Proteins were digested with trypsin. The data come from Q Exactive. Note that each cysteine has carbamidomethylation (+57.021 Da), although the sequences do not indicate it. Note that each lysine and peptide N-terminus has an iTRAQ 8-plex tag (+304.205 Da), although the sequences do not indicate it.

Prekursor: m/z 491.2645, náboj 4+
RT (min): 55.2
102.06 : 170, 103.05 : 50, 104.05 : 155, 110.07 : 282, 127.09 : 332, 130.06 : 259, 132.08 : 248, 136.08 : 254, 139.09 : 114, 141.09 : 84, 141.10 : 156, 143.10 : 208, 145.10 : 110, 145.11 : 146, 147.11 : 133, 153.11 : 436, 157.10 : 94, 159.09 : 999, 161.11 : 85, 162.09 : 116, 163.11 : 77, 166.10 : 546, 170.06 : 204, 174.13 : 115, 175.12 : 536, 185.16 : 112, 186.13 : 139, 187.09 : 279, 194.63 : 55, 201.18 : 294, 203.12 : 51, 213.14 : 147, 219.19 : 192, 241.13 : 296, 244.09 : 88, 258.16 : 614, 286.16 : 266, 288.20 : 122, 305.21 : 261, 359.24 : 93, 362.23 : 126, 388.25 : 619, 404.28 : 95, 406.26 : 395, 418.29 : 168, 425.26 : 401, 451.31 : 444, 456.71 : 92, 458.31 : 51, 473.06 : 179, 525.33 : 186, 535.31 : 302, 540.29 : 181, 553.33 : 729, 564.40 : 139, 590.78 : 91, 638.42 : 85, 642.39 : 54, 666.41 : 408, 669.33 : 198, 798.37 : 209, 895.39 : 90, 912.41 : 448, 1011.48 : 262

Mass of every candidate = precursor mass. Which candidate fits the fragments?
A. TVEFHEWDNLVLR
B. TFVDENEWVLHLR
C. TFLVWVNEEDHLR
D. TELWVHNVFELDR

The answer is C, TFLVWVNEEDHLR. b and y ions matched: 3 for A, 6 for B, 13 for C and 3 for D.

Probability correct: 99%
Peak labels:
- 175.12: y1
- 288.20: y2
- 425.26: y3
- 213.14: y3++
- 540.29: y4
- 669.33: y5
- 798.37: y6
- 912.41: y7
- 456.71: y7++
- 1011.48: y8
- 406.26: b1
- 553.33: b2
- 666.41: b3
- 895.39: y7-NH3
- 590.78: y9-NH3++
- 535.31: b2-H2O
- 525.33: a2
- 638.42: a3
- 244.09: internal NE
- 258.16: internal VW-CO
- 286.16: internal VW
- 102.06: immonium E
- 110.07: immonium H
- 159.09: immonium W
- 305.21: tag ion